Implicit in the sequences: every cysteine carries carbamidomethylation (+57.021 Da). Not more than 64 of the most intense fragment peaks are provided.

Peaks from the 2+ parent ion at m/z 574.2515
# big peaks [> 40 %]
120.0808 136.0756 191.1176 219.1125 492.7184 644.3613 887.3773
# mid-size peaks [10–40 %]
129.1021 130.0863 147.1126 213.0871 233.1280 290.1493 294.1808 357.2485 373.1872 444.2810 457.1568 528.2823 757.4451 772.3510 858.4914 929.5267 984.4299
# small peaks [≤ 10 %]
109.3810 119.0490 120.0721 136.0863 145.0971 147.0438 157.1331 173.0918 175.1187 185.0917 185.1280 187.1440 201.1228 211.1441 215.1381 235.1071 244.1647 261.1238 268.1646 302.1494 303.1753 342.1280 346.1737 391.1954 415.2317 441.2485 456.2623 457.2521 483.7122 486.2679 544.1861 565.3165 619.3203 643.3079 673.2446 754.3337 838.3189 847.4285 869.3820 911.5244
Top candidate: YPDEDSFFK (99%)
Mods: none
Elemental formula: C54H70N10O18
Calculated mass: 1146.4870 Da
Backbone bonds with an ion: 8 of 8
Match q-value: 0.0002
Protein: Peptidase M16 N-terminal domain-containing protein (AXG93_786s1010, A0A176WJH7)
Taxon: Marchantia polymorpha
Measured neutral mass: 1146.488 Da
What each peak is: 147.11 is y1 | 294.18 is y2 | 441.25 is y3 | 528.28 is y4 | 643.31 is y5 | 772.35 is y6 | 887.38 is y7 | 984.43 is y8 | 492.72 is y8++ | 261.12 is b2 | 129.10 is y1-H2O | 130.09 is y1-NH3 | 754.33 is y6-H2O | 483.71 is y8-H2O++ | 233.13 is a2 | 185.09 is internal-PD-CO | 213.09 is internal-PD | 235.11 is internal-SF | 342.13 is internal-PDE | 457.16 is internal-PDED | 544.19 is internal-PDEDS | 120.08 is imm. F | 136.08 is imm. Y
Probable co-eluting peptide: AFATIAESPLK (2+), giving 219.11 is b2 | 290.15 is b3 | 357.25 is y3 | 391.20 is b4 | 444.28 is y4 | 644.36 is y6 | 757.45 is y7 | 858.49 is y8 | 929.53 is y9

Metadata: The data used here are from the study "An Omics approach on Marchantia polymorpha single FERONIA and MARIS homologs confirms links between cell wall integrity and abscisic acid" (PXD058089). Sample species: Marchantia polymorpha. The sample: run type: fraction series; material: thallus with rhizoids; pooled conditions: Tak-1, Tak-2, Mpfer-1, Mpmri-1; extract: strong cation exchange fractionation; fraction: SCX fraction 5. The protease used was trypsin. Measured on Q Exactive Plus (HCD).